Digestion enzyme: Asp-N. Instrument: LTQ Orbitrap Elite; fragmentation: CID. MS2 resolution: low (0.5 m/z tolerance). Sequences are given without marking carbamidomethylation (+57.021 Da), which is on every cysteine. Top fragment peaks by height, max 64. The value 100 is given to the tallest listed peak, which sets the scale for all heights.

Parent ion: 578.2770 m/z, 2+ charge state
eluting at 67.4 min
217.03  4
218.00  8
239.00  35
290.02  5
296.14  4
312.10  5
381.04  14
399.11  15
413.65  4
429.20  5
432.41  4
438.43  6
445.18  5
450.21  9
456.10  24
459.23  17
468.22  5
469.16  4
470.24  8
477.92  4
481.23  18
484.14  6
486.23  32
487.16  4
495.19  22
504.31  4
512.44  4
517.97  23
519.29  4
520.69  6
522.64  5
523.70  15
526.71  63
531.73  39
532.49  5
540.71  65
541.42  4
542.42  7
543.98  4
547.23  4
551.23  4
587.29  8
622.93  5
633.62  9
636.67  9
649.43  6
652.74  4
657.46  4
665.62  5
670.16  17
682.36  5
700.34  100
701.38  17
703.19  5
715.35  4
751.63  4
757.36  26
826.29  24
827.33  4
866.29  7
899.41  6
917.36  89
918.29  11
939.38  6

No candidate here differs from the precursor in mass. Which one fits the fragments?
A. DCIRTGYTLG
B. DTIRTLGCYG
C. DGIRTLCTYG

Candidate B, DTIRTLGCYG. Matches (b and y ions) = 6 for A, 17 for B and 5 for C.

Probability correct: 99%
Assigned peaks:
b2 217.03
y2 239.00
b3-H2O 312.10
y3-H2O 381.04
y3 399.11
y7²⁺ 413.65
y4 456.10
b8²⁺ 459.23
b4-H2O 468.22
y8²⁺ 470.24
b4 486.23
b4 M+1 487.16
y9²⁺ 520.69
b9²⁺ 540.71
b5 587.29
y6 670.16
b6-H2O 682.36
b6 700.34
b6 M+1 701.38
b7 757.36
y7 826.29
y7 M+1 827.33
b8-H2O 899.41
b8 917.36
b8 M+1 918.29
y8 939.38